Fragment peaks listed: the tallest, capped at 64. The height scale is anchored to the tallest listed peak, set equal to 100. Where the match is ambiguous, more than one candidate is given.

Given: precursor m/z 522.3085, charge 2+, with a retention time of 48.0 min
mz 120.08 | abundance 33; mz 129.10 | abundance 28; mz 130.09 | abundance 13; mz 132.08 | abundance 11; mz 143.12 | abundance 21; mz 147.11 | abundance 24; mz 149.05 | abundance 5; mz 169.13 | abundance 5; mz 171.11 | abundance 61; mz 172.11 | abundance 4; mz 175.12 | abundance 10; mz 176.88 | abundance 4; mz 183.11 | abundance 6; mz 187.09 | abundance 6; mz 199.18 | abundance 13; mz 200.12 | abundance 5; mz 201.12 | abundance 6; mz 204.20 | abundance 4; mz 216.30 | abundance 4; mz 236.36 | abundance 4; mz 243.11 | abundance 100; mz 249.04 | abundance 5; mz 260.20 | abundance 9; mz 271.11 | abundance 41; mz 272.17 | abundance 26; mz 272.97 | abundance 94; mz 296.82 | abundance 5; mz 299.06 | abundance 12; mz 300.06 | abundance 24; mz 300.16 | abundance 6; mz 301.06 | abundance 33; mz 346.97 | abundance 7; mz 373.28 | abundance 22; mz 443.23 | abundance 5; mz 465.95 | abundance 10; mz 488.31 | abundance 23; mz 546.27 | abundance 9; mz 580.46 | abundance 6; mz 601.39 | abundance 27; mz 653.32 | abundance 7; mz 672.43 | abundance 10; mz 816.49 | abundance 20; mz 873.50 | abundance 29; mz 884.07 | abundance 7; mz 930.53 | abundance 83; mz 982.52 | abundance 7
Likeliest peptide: LGGGSALDLLK
Probability correct: 99%
Elemental formula: C46H82N12O15
Monoisotopic mass: 1042.6023 Da
Precursor mass error: +0.2 ppm
Matched intensity: 43%
Cleavages seen: 9 of 10
From protein: Serine/threonine-protein kinase 25 (STK25, O00506)
Position in protein: 98-108
Neutral mass: 1042.602 Da
Residues whose order the peaks leave open: G4-S5
Fragment assignments:
y1-H2O+ 129.10
y1-NH3+ 130.09
a2+ 143.12
y1+ 147.11
b2+ 171.11
y2+ 260.20
internal-ALD 300.16
y3+ 373.28
b6+ 443.23
y4+ 488.31
y5+ 601.39
b8-H2O+ 653.32
y6+ 672.43
y8+ 816.49
y9+ 873.50
y10+ 930.53

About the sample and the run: Origin (species): Homo sapiens. Frag. method: HCD.